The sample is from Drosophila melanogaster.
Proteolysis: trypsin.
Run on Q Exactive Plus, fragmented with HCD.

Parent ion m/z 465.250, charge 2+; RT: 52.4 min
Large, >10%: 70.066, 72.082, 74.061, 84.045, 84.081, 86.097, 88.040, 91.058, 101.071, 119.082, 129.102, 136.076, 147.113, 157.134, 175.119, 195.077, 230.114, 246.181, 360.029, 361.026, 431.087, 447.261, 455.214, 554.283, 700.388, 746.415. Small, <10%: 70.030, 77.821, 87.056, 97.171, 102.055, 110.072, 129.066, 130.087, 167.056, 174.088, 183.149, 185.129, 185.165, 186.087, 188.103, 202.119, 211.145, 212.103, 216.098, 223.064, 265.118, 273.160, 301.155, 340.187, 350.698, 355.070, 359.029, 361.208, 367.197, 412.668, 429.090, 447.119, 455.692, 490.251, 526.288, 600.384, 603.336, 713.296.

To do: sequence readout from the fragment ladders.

The precursor sits at m/z 465.250 with charge 2+, so the neutral mass is 928.485 Da.

Reading the y ions from the C-terminus, with water plus a proton (19.018) as the start:
y1 147.113: +128.095 = K
y2 246.181: +99.068 = V
y3 361.208: +115.027 = D
y4 490.251: +129.043 = E
y5 603.336: +113.085 = L/I
y6 700.388: +97.052 = P
MH+ exceeds the last y ion by 229.10, corresponding to a gap that could be Q + T

Result: {229.10}PLEDVK, incomplete where a mass is shown. L is written for L/I.

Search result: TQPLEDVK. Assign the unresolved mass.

TQ accounts for the 229.10 gap (calc. 229.106).
Whole peptide: calculated 928.487 Da, measured 928.485.

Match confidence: almost certain, 99%
Assigned peaks: imm(P) at 70.07, imm(V) at 72.08, a(1) at 74.06, imm(E-H2O) at 84.05, imm(K-NH3) at 84.08, imm(L/I) at 86.10, imm(D) at 88.04, imm(Q) at 101.07, imm(E) at 102.06, y(1)-H2O at 129.10, y(1)-NH3 at 130.09, y(1) at 147.11, a(2) at 202.12, b(2)-H2O at 212.10, b(2) at 230.11, y(2) at 246.18, internal PLE at 340.19, y(6)^2+ at 350.70, y(3) at 361.21, internal PLED at 455.21, y(4) at 490.25, internal PLEDV at 554.28, y(5) at 603.34, y(6) at 700.39